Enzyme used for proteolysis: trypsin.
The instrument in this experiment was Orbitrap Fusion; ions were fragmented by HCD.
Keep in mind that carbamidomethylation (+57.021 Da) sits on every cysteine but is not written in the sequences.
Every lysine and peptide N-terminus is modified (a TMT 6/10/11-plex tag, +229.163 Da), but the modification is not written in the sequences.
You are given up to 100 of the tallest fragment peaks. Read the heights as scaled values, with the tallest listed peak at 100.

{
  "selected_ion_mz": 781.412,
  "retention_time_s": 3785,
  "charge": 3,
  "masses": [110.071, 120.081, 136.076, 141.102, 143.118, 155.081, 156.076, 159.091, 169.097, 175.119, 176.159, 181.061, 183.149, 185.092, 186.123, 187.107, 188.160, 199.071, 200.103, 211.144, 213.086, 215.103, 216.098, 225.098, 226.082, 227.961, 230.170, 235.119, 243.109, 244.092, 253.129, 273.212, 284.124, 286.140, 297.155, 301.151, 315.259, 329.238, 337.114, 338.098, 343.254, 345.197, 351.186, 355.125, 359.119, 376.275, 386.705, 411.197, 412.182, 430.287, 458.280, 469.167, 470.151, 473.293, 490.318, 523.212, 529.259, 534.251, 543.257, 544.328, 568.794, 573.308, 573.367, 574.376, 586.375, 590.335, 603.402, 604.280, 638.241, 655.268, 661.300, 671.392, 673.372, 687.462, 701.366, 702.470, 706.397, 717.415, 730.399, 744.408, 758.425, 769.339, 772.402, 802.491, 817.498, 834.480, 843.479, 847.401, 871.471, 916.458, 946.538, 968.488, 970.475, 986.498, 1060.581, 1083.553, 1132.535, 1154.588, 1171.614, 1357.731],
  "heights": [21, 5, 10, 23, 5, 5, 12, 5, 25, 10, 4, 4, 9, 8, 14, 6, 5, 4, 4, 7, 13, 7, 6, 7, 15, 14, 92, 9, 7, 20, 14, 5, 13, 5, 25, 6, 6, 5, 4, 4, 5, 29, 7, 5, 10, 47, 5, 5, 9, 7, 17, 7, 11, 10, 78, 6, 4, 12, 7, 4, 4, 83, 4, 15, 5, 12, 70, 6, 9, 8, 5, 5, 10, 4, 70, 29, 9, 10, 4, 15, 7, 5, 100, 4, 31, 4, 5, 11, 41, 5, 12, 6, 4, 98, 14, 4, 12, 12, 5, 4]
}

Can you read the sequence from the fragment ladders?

Precursor record: m/z 781.412 | charge 3+ | neutral mass 2341.214 Da.

The y-ion series, read from the C-terminus, with a start of 19.018 (water plus a proton):
y1 376.275: +357.257 = K(+229.16)
y2 490.318: +114.043 = N
y3 603.402: +113.084 = L/I
y4 702.470: +99.068 = V
y5 817.498: +115.028 = D
y6 946.538: +129.040 = E
y7 1060.581: +114.043 = N
End of the y ladder to MH+: 1281.64 = a gap, not read here

For the b series, read from the N-terminus and start from a proton (1.007):
b1 345.197: +344.190 = D with the terminal +229.16
b2 458.280: +113.083 = L/I
b3 573.308: +115.028 = D
b4 701.366: +128.058 = Q
b5 772.402: +71.036 = A
b6 871.471: +99.069 = V
b7 986.498: +115.027 = D
b8 1083.553: +97.055 = P
b9 1154.588: +71.035 = A

The complement of y 1060.581 lies 128.06 from b 1154.588: Q

The peptide matched here is DIDQAVDPAQNEDVLNK; its mass is calculated as 2341.217 Da. Telling L from I takes more than these masses.

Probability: 99%
Peaks accounted for: 376.275 = y1, 490.318 = y2, 603.402 = y3, 702.470 = y4, 817.498 = y5, 946.538 = y6, 1060.581 = y7, 345.197 = b1, 458.280 = b2, 573.308 = b3, 701.366 = b4, 772.402 = b5, 871.471 = b6, 986.498 = b7, 1083.553 = b8, 1154.588 = b9, 473.293 = y2-NH3, 586.375 = y3-NH3, 1171.614 = y8-NH3, 968.488 = b7-H2O, 430.287 = a2, 673.372 = a4, 744.408 = a5, 843.479 = a6, 141.102 = int. PA-CO, 169.097 = int. PA, 185.092 = int. DP-CO, 187.107 = int. VD-CO, 200.103 = int. QA, 213.086 = int. DP, 215.103 = int. VD, 216.098 = int. DQ-CO, 243.109 = int. QN, 244.092 = int. DQ, 284.124 = int. DPA, 286.140 = int. AVD, 297.155 = int. PAQ, 359.119 = int. NED, 411.197 = int. PAQN, 412.182 = int. DPAQ, 655.268 = int. PAQNED, 230.170 = cleaved tag